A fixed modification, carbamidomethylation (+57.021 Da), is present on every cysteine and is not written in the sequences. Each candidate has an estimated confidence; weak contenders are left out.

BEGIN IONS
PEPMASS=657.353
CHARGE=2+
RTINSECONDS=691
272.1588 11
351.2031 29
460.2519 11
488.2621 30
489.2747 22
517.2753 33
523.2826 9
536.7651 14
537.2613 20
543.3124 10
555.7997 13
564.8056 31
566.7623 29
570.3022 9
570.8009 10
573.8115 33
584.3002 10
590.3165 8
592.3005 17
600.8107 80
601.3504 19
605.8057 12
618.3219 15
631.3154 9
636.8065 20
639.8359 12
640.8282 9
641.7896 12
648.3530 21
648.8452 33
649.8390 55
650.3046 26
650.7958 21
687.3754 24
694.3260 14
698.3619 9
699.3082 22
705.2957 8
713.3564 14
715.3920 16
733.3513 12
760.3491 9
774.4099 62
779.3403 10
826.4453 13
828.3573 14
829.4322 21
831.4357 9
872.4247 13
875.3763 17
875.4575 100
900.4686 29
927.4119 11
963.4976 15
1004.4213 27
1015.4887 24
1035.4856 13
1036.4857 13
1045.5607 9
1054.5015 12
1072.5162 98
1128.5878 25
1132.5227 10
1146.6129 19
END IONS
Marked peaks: 351.2031 [y3] | 488.2621 [y4] | 601.3504 [y5] | 715.3920 [y6] | 829.4322 [y7] | 900.4686 [y8] | 1015.4887 [y9] | 1072.5162 [y10] | 536.7651 [y10²⁺] | 600.8107 [y11²⁺] | 713.3564 [b7] | 826.4453 [b8] | 963.4976 [b9] | 584.3002 [b11²⁺] | 698.3619 [y6-NH3] | 1054.5015 [y10-H2O] | 592.3005 [y11-NH3²⁺] | 648.3530 [parent-H2O²⁺] | 648.8452 [parent-NH3²⁺]
Leading candidate: LKGDANNLHGFK (0.99)
Elemental formula: C58H92N18O17 | Explained intensity: 37% | Measured neutral mass: 1312.691 Da | Residues whose order the peaks leave open: G10-F11

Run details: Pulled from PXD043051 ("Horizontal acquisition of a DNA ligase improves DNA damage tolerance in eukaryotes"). The sample derives from Adineta vaga. Sample details: material: whole animal soluble protein extract. Digestion protease: trypsin. Acquisition was done on timsTOF Pro.